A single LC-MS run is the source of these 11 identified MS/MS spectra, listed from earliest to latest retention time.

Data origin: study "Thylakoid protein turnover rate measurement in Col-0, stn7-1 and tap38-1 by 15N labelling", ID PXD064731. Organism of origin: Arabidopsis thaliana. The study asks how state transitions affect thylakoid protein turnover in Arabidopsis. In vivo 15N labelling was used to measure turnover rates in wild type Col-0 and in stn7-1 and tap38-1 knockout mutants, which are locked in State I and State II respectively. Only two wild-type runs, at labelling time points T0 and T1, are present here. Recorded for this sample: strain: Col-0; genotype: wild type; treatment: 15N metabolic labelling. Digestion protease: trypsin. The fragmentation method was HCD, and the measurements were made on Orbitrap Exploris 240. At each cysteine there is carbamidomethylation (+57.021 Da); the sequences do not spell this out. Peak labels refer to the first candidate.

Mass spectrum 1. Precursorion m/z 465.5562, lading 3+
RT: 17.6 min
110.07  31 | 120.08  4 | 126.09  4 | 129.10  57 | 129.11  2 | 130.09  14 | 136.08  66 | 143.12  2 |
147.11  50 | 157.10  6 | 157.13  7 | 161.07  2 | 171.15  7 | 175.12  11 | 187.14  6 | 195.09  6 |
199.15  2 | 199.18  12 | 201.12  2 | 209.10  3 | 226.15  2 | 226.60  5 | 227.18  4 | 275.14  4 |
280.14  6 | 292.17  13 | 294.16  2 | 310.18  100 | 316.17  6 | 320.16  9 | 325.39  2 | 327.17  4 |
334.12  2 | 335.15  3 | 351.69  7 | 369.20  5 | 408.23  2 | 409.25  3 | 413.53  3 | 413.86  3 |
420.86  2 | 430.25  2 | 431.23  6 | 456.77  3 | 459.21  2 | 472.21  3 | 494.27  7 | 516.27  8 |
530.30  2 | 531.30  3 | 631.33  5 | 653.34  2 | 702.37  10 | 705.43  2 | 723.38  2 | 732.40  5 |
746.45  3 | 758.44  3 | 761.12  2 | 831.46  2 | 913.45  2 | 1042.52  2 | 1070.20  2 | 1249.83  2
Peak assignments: 110.07 -> imm(H), 120.08 -> imm(F), 129.10 -> a(2), 129.11 -> imm(R), 136.08 -> imm(Y), 157.10 -> b(2), 175.12 -> y(1), 294.16 -> b(3), 327.17 -> y(5)^2+, 369.20 -> y(3), 413.53 -> y(10)^3+, 413.86 -> y(10)^3+ 13C, 516.27 -> y(4), 653.34 -> y(5), 913.45 -> y(7)
ID: VGHGMPYHFGHR
Match confidence: 0.98
Also possible: n/a

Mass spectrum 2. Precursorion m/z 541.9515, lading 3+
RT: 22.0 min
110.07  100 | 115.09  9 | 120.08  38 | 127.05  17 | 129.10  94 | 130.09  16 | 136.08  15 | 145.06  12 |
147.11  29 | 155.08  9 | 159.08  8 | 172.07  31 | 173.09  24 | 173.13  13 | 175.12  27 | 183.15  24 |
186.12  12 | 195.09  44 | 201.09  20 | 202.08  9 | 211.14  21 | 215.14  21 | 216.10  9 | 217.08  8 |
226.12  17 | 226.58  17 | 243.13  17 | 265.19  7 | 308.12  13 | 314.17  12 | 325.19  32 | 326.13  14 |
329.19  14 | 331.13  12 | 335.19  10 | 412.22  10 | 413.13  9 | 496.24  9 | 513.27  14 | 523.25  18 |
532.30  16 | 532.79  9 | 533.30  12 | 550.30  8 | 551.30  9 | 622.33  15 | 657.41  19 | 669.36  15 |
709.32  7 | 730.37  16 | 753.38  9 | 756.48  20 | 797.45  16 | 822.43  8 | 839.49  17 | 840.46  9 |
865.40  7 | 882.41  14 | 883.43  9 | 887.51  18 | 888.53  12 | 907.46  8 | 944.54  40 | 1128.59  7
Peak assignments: 110.07 -> imm(H), 172.07 -> b(2), 175.12 -> y(1), 730.37 -> y(6), 1128.59 -> y(10)
ID: GNVPQAVDLPSPHHR
Match confidence: 0.90
Also possible: n/a

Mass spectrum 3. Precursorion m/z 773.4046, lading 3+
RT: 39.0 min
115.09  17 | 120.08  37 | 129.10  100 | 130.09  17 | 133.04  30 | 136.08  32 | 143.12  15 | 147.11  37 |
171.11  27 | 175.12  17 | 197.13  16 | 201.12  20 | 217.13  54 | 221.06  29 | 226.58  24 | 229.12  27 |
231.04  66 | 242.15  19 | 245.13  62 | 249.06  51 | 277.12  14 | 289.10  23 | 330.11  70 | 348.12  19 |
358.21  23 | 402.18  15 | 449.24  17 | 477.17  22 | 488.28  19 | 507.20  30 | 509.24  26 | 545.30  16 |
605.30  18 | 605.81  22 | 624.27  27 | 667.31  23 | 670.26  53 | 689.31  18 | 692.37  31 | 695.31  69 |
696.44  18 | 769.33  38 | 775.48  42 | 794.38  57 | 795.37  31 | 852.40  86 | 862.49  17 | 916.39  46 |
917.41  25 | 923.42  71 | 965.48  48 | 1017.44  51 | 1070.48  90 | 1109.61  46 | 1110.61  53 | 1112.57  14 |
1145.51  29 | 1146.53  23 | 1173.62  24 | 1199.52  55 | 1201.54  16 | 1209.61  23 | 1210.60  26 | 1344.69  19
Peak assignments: 120.08 -> imm(F), 129.10 -> y(1)-H2O, 130.09 -> y(1)-NH3, 147.11 -> y(1), 449.24 -> y(4), 605.30 -> y(11)^2+, 605.81 -> y(11)^2+ 13C, 667.31 -> y(6), 696.44 -> b(7), 795.37 -> y(7), 852.40 -> y(8), 965.48 -> y(9), 1109.61 -> b(13), 1110.61 -> b(13) 13C, 1209.61 -> y(11)
ID: KIGQVAVGGAGGNPFLGQSMSSQK
Match confidence: 0.90
Also possible: n/a

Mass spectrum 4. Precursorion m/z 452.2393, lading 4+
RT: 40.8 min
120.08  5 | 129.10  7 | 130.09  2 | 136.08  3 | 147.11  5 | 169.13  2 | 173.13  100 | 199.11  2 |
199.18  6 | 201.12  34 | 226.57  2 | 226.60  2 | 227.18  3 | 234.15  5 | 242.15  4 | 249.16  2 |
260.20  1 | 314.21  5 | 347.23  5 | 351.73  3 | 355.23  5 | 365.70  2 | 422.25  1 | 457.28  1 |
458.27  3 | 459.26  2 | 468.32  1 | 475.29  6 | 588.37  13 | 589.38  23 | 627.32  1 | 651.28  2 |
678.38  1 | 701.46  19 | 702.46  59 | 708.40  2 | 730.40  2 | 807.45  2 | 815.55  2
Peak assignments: 129.10 -> y(1)-H2O, 130.09 -> y(1)-NH3, 147.11 -> y(1), 234.15 -> y(2), 365.70 -> b(7)^2+, 422.25 -> b(8)^2+, 651.28 -> y(6), 678.38 -> b(13)^2+, 730.40 -> b(7)
ID: HHASLIALAQIAEGCSK
Match confidence: 0.90
Also possible: n/a

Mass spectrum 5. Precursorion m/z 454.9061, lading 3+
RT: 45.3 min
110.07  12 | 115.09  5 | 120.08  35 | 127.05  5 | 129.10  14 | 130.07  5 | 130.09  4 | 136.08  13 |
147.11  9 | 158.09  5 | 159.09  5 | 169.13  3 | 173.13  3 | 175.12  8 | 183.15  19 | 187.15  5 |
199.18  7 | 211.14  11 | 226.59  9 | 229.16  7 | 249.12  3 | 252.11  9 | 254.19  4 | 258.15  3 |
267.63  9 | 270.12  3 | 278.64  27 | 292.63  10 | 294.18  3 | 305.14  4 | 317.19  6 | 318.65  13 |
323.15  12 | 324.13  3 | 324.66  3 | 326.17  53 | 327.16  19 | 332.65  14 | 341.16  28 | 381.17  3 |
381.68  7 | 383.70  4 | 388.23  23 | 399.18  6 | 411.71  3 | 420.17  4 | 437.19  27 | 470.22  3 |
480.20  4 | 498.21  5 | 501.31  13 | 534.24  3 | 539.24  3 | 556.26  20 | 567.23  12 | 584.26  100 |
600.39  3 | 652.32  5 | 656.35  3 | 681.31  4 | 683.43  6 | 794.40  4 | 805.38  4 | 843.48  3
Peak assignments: 120.08 -> imm(F), 158.09 -> y(1)-NH3, 175.12 -> y(1), 317.19 -> y(3), 388.23 -> y(4), 501.31 -> y(5), 600.39 -> y(6), 843.48 -> y(9)
ID: GDTFVDGAVIAAAR
Match confidence: 0.90
Also possible: n/a

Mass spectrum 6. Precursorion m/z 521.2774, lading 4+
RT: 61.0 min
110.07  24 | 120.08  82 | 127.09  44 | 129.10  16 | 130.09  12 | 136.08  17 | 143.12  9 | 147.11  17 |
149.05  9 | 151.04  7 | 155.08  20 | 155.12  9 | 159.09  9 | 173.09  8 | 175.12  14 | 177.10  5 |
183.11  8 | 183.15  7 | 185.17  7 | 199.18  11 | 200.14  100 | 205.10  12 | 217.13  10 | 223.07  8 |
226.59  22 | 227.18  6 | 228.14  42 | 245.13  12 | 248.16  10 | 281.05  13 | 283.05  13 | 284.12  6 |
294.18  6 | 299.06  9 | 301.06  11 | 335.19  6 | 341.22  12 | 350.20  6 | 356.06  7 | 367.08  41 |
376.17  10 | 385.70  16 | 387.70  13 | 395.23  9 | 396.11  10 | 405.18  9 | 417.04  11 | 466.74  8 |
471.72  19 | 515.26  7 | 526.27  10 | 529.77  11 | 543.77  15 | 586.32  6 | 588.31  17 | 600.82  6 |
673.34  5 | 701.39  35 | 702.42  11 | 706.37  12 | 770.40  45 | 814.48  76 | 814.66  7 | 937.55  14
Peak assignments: 110.07 -> imm(H), 120.08 -> imm(F), 127.09 -> a(2), 129.10 -> y(1)-H2O, 130.09 -> y(1)-NH3, 147.11 -> y(1), 155.08 -> b(2), 248.16 -> y(2), 376.17 -> internal PFM, 385.70 -> y(6)^2+, 395.23 -> y(3), 526.27 -> y(4), 543.77 -> b(11)^2+, 673.34 -> y(5), 770.40 -> y(6)
ID: GPSSEALHLGHLIPFMFTK
Match confidence: 0.90
Also possible: n/a

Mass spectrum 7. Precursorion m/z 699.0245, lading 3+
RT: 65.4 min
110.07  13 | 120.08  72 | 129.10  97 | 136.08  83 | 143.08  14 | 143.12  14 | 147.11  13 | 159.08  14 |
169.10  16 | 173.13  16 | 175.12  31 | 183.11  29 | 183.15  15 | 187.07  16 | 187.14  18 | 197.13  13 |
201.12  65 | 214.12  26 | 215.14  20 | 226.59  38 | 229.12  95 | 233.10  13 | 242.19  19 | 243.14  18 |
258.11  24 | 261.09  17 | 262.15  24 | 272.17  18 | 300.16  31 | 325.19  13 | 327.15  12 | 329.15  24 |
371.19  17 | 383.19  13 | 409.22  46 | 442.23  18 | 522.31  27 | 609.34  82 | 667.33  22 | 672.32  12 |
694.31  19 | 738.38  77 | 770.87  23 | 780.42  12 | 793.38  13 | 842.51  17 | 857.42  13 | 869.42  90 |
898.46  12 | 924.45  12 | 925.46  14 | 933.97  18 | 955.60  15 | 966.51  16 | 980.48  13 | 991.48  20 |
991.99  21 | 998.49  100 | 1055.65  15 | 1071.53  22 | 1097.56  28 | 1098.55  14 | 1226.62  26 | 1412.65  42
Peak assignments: 120.08 -> imm(F), 143.08 -> internal AA, 159.08 -> internal DA-CO, 175.12 -> y(1), 187.07 -> internal DA, 201.12 -> a(2), 214.12 -> internal AAA, 229.12 -> b(2), 233.10 -> internal EM-CO, 242.19 -> internal LK, 258.11 -> internal DAA, 261.09 -> internal EM, 262.15 -> y(2), 300.16 -> b(3), 329.15 -> internal DAAA, 371.19 -> b(4), 409.22 -> y(3), 442.23 -> b(5), 522.31 -> y(4), 609.34 -> y(5), 738.38 -> y(6), 770.87 -> y(13)^2+, 869.42 -> y(7), 898.46 -> y(16)^2+, 925.46 -> y(17)-NH3^2+, 933.97 -> y(17)^2+, 991.48 -> y(18)^2+, 1226.62 -> b(12), 1412.65 -> y(12)
ID: LDAAALKGEEVEMESLFSR
Match confidence: 0.99
Also possible: n/a

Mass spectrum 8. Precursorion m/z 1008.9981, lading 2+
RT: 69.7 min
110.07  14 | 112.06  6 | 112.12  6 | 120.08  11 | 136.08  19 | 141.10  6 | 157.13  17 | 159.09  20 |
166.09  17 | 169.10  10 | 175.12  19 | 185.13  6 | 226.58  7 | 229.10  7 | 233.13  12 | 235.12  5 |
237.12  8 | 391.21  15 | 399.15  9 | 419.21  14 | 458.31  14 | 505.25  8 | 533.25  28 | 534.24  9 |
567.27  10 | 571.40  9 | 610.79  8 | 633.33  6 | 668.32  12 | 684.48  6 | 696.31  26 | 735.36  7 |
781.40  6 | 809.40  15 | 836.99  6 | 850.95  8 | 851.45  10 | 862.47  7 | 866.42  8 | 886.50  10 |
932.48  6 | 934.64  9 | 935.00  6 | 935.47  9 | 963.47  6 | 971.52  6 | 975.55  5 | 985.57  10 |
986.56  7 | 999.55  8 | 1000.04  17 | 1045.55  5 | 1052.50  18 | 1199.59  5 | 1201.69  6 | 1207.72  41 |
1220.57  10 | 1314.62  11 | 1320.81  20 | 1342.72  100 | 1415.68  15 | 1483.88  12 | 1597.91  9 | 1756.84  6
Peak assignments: 120.08 -> imm(F), 136.08 -> imm(Y), 175.12 -> y(1), 233.13 -> a(2), 935.47 -> y(16)^2+, 1314.62 -> y(11), 1415.68 -> y(12), 1756.84 -> y(15)
ID: M[Oxidation]LPMITGFMNYGQQTLR
Match confidence: 0.85
Also possible: MLPM[Oxidation]ITGFMNYGQQTLR (confidence 0.05)
The peaks do not settle the modification site.

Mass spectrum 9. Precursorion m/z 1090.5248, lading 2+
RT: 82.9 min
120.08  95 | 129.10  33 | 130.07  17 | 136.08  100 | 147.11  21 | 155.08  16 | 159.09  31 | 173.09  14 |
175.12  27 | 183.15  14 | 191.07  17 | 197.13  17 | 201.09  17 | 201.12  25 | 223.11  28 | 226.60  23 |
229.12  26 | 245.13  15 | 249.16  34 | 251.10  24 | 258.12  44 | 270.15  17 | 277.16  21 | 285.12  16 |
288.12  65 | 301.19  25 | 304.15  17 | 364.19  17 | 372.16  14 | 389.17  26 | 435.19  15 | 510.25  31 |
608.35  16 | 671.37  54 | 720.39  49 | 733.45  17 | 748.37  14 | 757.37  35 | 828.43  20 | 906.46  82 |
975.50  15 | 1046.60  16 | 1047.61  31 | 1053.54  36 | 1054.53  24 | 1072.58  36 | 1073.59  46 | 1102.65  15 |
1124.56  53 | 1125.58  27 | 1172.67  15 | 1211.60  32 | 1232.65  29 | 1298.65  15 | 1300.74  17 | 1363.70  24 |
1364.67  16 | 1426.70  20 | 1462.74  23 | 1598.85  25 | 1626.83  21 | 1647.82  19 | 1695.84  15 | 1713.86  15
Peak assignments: 120.08 -> imm(F), 129.10 -> y(1)-H2O, 136.08 -> imm(Y), 147.11 -> y(1), 258.12 -> b(3)-H2O, 277.16 -> y(2)-NH3, 608.35 -> y(6), 828.43 -> y(8), 975.50 -> y(9), 1232.65 -> y(12), 1363.70 -> y(13), 1462.74 -> y(14), 1647.82 -> y(17)
ID: FAGDAAGGAVMGSIFGYGSGLFK
Match confidence: 0.90
Also possible: n/a

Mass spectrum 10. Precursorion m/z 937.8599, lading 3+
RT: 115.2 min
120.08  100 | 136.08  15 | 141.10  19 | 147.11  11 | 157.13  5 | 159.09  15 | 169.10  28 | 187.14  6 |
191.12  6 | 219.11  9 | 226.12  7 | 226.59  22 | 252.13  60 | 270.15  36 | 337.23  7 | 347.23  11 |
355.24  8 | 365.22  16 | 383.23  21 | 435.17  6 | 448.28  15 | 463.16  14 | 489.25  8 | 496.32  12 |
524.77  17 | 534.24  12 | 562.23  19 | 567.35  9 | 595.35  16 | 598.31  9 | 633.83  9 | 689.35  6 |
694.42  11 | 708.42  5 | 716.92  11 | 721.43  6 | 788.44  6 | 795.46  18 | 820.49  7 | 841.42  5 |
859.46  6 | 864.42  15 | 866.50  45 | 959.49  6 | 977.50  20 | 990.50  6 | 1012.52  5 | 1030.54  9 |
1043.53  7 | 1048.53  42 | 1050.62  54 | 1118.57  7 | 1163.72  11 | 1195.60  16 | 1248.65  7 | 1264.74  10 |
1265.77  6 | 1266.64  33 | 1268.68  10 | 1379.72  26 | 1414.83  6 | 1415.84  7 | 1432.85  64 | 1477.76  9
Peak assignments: 120.08 -> imm(F), 136.08 -> imm(Y), 141.10 -> internal PA-CO, 147.11 -> y(1), 169.10 -> internal PA, 191.12 -> internal AF-CO, 219.11 -> internal AF, 226.12 -> b(3), 252.13 -> internal PAT-H2O, 270.15 -> internal PAT, 347.23 -> y(3), 383.23 -> internal IPAT, 448.28 -> y(4), 496.32 -> internal PATLI, 567.35 -> internal PATLIA, 595.35 -> y(5), 694.42 -> y(6), 716.92 -> y(14)^2+, 795.46 -> y(7), 864.42 -> b(9), 866.50 -> y(8), 959.49 -> b(10)-H2O, 977.50 -> b(10), 1030.54 -> b(11)-H2O, 1048.53 -> b(11), 1050.62 -> y(10), 1163.72 -> y(11), 1195.60 -> b(12), 1264.74 -> y(12), 1266.64 -> b(13), 1379.72 -> b(14), 1414.83 -> y(14)-H2O, 1415.84 -> y(14)-NH3, 1432.85 -> y(14)
ID: AGPSTSSYLLAFAIPATLIAATVFTSIK
Match confidence: 0.99
Also possible: n/a

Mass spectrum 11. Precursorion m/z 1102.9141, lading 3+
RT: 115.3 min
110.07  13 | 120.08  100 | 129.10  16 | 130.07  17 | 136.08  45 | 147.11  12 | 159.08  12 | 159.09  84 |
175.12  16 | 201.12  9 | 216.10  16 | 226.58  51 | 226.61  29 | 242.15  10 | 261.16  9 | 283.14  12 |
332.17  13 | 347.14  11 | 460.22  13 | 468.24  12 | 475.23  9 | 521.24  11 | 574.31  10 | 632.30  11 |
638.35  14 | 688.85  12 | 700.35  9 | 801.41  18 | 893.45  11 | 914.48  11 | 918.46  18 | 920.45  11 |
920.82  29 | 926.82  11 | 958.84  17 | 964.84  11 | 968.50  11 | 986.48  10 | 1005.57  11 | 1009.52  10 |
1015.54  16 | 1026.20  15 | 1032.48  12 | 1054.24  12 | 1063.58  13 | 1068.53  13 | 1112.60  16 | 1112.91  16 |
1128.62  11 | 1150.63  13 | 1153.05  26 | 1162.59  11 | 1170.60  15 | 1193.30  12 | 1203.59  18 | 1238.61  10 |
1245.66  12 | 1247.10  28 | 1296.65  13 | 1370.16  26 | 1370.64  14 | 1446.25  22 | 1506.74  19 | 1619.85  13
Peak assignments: 120.08 -> imm(F), 129.10 -> y(1)-H2O, 136.08 -> imm(Y), 147.11 -> y(1), 216.10 -> b(2), 468.24 -> y(4), 521.24 -> b(5), 638.35 -> y(6), 801.41 -> y(7), 914.48 -> y(8), 1015.54 -> y(9), 1128.62 -> y(10), 1506.74 -> y(13)
ID: NTAYAGSAGSLAAAGLVVILSMCLTIYGISSFK
Match confidence: 0.90
Also possible: n/a